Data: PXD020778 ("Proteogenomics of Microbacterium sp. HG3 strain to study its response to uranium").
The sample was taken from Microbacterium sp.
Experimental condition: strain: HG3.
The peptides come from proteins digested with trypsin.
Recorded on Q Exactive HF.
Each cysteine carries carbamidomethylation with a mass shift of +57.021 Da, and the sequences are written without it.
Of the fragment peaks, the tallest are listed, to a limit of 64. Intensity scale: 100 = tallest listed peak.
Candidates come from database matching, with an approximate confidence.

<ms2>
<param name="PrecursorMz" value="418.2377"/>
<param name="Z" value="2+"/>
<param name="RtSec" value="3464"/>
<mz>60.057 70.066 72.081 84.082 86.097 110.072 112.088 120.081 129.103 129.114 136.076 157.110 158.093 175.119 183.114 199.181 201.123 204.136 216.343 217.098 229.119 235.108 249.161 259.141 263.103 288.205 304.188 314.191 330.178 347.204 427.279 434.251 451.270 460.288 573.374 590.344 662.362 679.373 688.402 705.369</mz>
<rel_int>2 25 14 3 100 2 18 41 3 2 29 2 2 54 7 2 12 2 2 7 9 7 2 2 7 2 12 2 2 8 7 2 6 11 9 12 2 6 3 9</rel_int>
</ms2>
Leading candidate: FDLLATR, very strong, 99%
Formula: C38H62N10O11
Intensity explained: 65%
Backbone bonds with an ion: 5 of 6
Order not shown by the fragments: A5-T6
Labelled peaks:
imm. L/I	86.10
y1	175.12
imm. F	120.08
imm. R-NH3	112.09
int(DL-CO)	201.12
y4	460.29
int(DL)	229.12
y5	573.37
y3	347.20
a2	235.11
b2	263.10
y6	688.40
y2-NH3	259.14
y1-H2O	157.11
y3-NH3	330.18
y1-NH3	158.09
imm. R	129.11